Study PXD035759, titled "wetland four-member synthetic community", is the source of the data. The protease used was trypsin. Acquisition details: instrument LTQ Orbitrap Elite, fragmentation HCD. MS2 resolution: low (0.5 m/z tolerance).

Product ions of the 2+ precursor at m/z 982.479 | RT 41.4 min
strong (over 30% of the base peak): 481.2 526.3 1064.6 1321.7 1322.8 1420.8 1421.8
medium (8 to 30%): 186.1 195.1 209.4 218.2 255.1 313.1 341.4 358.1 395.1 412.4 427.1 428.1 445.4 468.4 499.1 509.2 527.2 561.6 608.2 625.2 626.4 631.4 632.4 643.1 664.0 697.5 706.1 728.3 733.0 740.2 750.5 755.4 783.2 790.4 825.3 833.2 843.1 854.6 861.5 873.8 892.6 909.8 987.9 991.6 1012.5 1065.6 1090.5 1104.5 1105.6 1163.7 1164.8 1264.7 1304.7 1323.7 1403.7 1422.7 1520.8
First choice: GDANSVVGTVGDNFYHIAK, high
Modified residues: none
Calculated mass: 1962.9436 Da
Matched intensity: 48%
Backbone bonds with an ion: 11 of 18
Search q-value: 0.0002
Taxon: Ruminiclostridium cellulolyticum
Precursor neutral mass: 1962.943 Da
Residues the ladder does not order: G1-N4, G11-D12, N13-F14, H16-I17, A18-K19
Assignments: 218.2 = y2, 468.4 = y4, 631.4 = y5, 892.6 = y7, 1064.6 = y9, 1163.7 = y10, 1264.7 = y11, 1321.7 = y12, 1420.8 = y13, 358.1 = b4, 445.4 = b5, 1304.7 = y12-NH3, 526.3 = b6-H2O, 626.4 = b7-NH3, 1065.6 = y9 M+1, 1164.8 = y10 M+1, 1322.8 = y12 M+1, 1421.8 = y13 M+1